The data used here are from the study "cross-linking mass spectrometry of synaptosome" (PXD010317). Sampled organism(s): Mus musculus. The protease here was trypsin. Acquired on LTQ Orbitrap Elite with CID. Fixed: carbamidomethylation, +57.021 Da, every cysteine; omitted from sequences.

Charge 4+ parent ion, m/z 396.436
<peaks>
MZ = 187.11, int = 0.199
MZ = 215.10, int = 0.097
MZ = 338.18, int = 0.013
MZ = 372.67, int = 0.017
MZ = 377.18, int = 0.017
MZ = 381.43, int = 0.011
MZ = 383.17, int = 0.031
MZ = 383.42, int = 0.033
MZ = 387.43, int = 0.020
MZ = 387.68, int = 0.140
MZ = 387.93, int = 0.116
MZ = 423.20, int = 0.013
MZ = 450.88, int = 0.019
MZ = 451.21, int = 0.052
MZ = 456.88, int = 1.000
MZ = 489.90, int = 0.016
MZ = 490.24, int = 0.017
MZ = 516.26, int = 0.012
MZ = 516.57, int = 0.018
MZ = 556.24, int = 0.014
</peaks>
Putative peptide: DVTRETHYENYR (prob. 99%)
Modifications: none | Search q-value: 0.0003 | Protein match: Septin-4 (Septin4, P28661) | Position in protein: 397-408 | Protein's organism: Mus musculus | Residues whose order the peaks leave open: E5-H7, Y8-N10, Y11-R12
Peak labels: 187.11 [a2+]; 215.10 [b2+]; 338.18 [y2+]; 372.67 [y5++]; 423.20 [y9+++]; 456.88 [y10+++]; 489.90 [y11+++]; 490.24 [y11+++ isotope]; 556.24 [y8++]